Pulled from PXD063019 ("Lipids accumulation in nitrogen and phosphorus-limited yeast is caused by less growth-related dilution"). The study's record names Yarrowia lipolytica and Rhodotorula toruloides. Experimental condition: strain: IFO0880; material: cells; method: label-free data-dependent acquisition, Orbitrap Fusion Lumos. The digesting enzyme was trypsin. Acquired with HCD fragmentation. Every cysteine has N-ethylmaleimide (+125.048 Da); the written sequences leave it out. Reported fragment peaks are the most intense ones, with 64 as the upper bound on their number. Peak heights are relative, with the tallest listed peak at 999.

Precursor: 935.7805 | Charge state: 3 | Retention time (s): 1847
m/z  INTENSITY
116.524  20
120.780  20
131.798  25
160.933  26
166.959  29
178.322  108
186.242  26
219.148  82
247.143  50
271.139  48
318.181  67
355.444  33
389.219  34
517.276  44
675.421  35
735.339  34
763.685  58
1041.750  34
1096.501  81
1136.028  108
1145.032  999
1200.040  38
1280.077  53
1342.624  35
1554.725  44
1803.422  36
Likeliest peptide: FVAAQPPASASHSPAQSASSSSSATASSTK (toss-up, 60%)
Precursor neutral mass: 2804.320 Da
Matched peaks: y25²⁺ = 1145.032, y25-H2O²⁺ = 1136.028, a2 = 219.148, y24²⁺ = 1096.501, b3 = 318.181, b2 = 247.143, internal AAQ = 271.139, y17 = 1554.725, b5 = 517.276, y26-H2O²⁺ = 1200.040, b4 = 389.219